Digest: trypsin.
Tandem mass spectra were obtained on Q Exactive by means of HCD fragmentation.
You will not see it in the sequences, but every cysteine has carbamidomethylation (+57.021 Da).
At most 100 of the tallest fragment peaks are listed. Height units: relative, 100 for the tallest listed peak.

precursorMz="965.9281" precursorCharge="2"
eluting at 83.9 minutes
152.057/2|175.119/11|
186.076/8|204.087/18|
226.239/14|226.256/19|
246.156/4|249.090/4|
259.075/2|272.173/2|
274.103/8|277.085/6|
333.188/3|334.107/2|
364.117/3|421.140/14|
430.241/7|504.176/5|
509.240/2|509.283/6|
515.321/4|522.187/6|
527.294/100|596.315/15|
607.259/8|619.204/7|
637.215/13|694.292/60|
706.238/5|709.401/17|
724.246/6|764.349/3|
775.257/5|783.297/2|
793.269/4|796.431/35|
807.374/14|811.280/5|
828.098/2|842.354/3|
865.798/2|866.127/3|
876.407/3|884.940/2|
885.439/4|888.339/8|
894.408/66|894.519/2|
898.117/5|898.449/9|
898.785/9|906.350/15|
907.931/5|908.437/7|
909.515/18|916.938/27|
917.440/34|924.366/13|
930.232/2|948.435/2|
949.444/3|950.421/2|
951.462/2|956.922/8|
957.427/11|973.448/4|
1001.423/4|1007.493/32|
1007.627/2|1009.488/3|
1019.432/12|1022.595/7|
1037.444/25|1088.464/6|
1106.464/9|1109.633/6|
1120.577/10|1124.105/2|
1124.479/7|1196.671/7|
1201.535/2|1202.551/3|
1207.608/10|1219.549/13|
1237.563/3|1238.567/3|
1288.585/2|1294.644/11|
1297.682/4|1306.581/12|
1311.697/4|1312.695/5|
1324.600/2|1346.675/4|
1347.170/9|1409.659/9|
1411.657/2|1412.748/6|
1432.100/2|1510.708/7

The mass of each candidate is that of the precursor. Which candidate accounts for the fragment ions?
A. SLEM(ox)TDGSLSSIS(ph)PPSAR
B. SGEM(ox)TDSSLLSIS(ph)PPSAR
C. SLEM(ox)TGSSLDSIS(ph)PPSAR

Candidate B. Matches (b and y ions) = 13 for A, 24 for B and 11 for C.

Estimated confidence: 95%
Assigned peaks: 175.119 y1, 246.156 y2, 249.090 M(ox)T internal, 259.075 EM(ox)-18 internal, 274.103 b3, 277.085 EM(ox) internal, 333.188 y3, 334.107 GEM(ox) internal, 364.117 M(ox)TD internal, 421.140 b4, 430.241 y4, 504.176 b5-18, 509.283 y5-18, 522.187 b5, 527.294 y5, 596.315 y6-98, 619.204 b6-18, 637.215 b6, 694.292 y6, 706.238 b7-18, 709.401 y7-98, 724.246 b7, 793.269 b8-18, 796.431 y8-98, 807.374 y7, 811.280 b8, 894.408 y8, 906.350 b9-18, 909.515 y9-98, 916.938 precursor-98(2+), 917.440 precursor-98(2+) iso1, 924.366 b9, 956.922 precursor-18(2+), 957.427 precursor-18(2+) iso1, 973.448 b10-64, 1007.493 y9, 1019.432 b10-18, 1022.595 y10-98, 1037.444 b10, 1106.464 b11-18, 1109.633 y11-98, 1120.577 y10, 1124.479 b11, 1196.671 y12-98, 1207.608 y11, 1219.549 b12-18, 1237.563 b12, 1238.567 b12 iso1, 1294.644 y12, 1306.581 b13-98, 1311.697 y13-98, 1312.695 y13-98 iso1, 1409.659 y13, 1412.748 y14-98, 1510.708 y14